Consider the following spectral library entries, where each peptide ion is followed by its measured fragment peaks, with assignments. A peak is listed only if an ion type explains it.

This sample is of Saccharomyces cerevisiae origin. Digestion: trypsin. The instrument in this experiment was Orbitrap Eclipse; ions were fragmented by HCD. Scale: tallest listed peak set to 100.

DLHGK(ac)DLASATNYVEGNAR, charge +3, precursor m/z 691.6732
[175.1191:14] [y1]
[201.1235:10] [a2]
[216.0984:9] [TN internal]
[300.1561:11] [DLA internal]
[366.1773:11] [b3]
[417.2213:48] [y4]
[481.2417:13] [b9-H2O++]
[490.2468:10] [b9++]
[546.2645:100] [y5]
[593.3052:15] [b5]
[645.3331:95] [y6]
[708.3325:37] [b6]
[714.8433:14] [b13++]
[804.3967:8] [b7-NH3]
[808.3967:50] [y7]
[821.4171:41] [b7]
[892.4541:45] [b8]
[905.4168:9] [y8-NH3]
[922.4396:44] [y8]
[961.4761:24] [b9-H2O]
[979.4875:18] [b9]
[1006.4634:12] [y9-NH3]
[1023.4882:23] [y9]
[1032.5138:14] [b10-H2O]
[1050.5217:11] [b10]
[1133.5632:9] [b11-H2O]
[1164.5338:9] [y11-NH3]
[1181.5585:9] [y11]
[1265.6168:12] [b12]
Probability: 99%

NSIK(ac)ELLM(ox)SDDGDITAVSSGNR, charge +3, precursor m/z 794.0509
[175.1191:13] [y1]
[300.1563:7] [K(ac)E internal]
[315.1669:7] [b3]
[413.2396:9] [IK(ac)E internal]
[433.2159:18] [y4]
[485.2731:10] [b4]
[520.2485:62] [y5]
[614.3148:12] [b5]
[619.3165:50] [y6]
[690.3537:44] [y7]
[710.3762:9] [b6-NH3]
[727.3994:18] [b6]
[791.4017:100] [y8]
[823.4629:7] [b7-NH3]
[840.4836:9] [b7]
[904.4860:16] [y9]
[987.5220:7] [b8]
[1076.5386:11] [y11]
[1191.5627:8] [y12]
[1393.6226:9] [y14]
[1476.6567:9] [b13]
Probability: 99%

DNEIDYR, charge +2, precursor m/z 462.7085
[102.0551:14] [immonium E]
[136.0760:18] [immonium Y]
[158.0926:14] [y1-NH3]
[175.1195:96] [y1]
[213.0513:16] [b2-NH3]
[230.0779:28] [b2]
[338.1831:100] [y2]
[453.2098:69] [y3]
[566.2942:23] [y4]
[695.3366:22] [y5]
Probability: 99%

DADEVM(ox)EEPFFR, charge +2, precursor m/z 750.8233
[159.0767:22] [a2]
[175.1194:48] [y1]
[187.0719:20] [b2]
[245.0773:36] [DE internal]
[302.0994:40] [b3]
[344.1467:12] [DEV internal]
[403.1482:12] [a4]
[431.1412:28] [b4]
[530.2088:11] [b5]
[566.3096:100] [y4]
[695.3516:36] [y5]
[824.3948:51] [y6]
[907.4316:58] [y7-CH4SO]
[971.4299:81] [y7]
[1006.4980:22] [y8-CH4SO]
[1070.4989:26] [y8]
Probability: 99%

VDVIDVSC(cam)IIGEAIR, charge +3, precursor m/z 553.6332
[175.1193:8] [y1]
[187.1080:10] [a2]
[215.1033:10] [b2]
[314.1717:12] [b3]
[328.1877:6] [DVI internal]
[329.6986:4] [y6++]
[359.2406:11] [y3]
[427.2554:5] [b4]
[443.2143:4] [DVID internal]
[488.2839:11] [y4]
[542.2828:20] [b5]
[545.3053:100] [y5]
[641.3519:13] [b6]
[658.3895:73] [y6]
[771.4744:15] [y7]
[888.4124:4] [b8]
[931.5059:5] [y8]
[1018.5372:10] [y9]
Probability: 99%